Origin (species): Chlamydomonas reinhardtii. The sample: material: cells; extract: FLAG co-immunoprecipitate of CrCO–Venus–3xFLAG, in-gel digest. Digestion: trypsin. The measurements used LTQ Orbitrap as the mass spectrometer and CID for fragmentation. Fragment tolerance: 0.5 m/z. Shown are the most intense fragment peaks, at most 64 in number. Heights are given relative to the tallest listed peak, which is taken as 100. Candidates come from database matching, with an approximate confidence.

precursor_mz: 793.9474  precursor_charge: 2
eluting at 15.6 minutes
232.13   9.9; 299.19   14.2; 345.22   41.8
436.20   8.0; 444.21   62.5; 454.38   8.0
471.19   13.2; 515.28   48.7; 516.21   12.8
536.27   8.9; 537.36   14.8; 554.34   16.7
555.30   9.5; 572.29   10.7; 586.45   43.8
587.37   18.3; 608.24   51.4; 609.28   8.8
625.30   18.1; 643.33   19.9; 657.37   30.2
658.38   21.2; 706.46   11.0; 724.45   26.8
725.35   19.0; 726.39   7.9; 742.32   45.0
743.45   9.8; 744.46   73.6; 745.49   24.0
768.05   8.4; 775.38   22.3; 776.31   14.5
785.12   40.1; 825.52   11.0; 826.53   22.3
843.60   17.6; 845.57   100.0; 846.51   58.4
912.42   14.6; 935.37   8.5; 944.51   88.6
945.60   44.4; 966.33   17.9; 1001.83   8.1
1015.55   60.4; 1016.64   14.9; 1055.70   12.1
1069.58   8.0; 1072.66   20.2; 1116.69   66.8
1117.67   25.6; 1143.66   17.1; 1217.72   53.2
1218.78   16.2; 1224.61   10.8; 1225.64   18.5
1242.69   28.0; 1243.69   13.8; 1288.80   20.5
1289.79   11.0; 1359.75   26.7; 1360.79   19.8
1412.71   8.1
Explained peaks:
m/z 232.13: y2
m/z 345.22: y3
m/z 444.21: y4
m/z 515.28: y5
m/z 586.45: y6
m/z 657.37: y7
m/z 744.46: y8
m/z 845.57: y9
m/z 944.51: y10
m/z 1015.55: y11
m/z 1116.69: y12
m/z 1217.72: y13
m/z 1288.80: y14
m/z 1359.75: y15
m/z 299.19: b3
m/z 471.19: b5
m/z 572.29: b6
m/z 643.33: b7
m/z 742.32: b8
m/z 843.60: b9
m/z 1072.66: b12
m/z 1143.66: b13
m/z 1242.69: b14
m/z 1412.71: b16
m/z 554.34: b6-H2O
m/z 625.30: b7-H2O
m/z 724.45: b8-H2O
m/z 825.52: b9-H2O
m/z 826.53: b9-NH3
m/z 912.42: b10-H2O
m/z 1224.61: b14-H2O
m/z 1225.64: b14-NH3
m/z 785.12: precursor-H2O 2+
m/z 516.21: y5 isotope
m/z 587.37: y6 isotope
m/z 743.45: b8 isotope
m/z 745.49: y8 isotope
m/z 846.51: y9 isotope
m/z 945.60: y10 isotope
m/z 1016.64: y11 isotope
m/z 1117.67: y12 isotope
m/z 1218.78: y13 isotope
m/z 1243.69: b14 isotope
m/z 1289.79: y14 isotope
m/z 1360.79: y15 isotope
Possible identities:
* QVAATTAVTSAAAVLGR, 0.99
Modifications: none
Molecular formula: C67H119N21O23
Theoretical neutral mass: 1585.8788 Da
Precursor error: +0.9 ppm
From protein: Sfi1 spindle body domain-containing protein (CHLRE_04g215800v5, A0A2K3DTQ9)
Taxon: Chlamydomonas reinhardtii
Order taken from the database: Q1-V2